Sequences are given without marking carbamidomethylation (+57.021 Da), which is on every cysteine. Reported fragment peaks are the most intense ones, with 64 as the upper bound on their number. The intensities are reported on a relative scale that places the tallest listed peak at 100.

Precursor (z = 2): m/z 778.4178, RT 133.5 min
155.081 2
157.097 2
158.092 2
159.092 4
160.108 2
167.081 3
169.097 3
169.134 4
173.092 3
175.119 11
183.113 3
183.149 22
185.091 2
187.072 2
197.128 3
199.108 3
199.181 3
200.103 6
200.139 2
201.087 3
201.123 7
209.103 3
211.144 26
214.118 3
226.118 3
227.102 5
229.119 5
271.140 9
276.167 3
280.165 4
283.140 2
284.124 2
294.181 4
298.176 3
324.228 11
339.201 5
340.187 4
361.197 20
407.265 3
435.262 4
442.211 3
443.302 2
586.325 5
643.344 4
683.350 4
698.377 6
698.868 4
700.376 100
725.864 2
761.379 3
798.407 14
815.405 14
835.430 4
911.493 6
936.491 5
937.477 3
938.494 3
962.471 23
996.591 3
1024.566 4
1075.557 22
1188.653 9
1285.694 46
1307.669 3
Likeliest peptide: AAQPLLFDPLEWR
Posterior probability: 0.99
Could also be: none
Chemical formula: C74H110N18O19
Calculated mass: 1554.8195 Da
Share of listed intensity explained: 70%
Taxon: Ruegeria pomeroyi
Precursor neutral mass: 1554.821 Da
Order not shown by the fragments: A1-Q3, P4-L5, P9-E11
Peak annotations: 158.092 -> y1-NH3 | 159.092 -> W immonium | 175.119 -> y1 | 183.149 -> internal-PL-CO | 200.103 -> internal-AQ | 211.144 -> internal-PL | 226.118 -> internal-QP | 271.140 -> b3 | 324.228 -> internal-PLL | 339.201 -> internal-QPL | 340.187 -> internal-PLE | 361.197 -> y2 | 586.325 -> internal-PLLFD | 643.344 -> y10 2+ | 683.350 -> y5-NH3 | 698.377 -> y11-H2O 2+ | 698.868 -> y11-NH3 2+ | 700.376 -> y5 | 815.405 -> y6 | 962.471 -> y7 | 1075.557 -> y8 | 1285.694 -> y10

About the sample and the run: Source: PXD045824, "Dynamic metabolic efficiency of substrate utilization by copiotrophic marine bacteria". Species in the dataset: Alteromonas macleodii and Ruegeria pomeroyi DSS-3. Proteins were digested with trypsin. MS instrument: Orbitrap Fusion.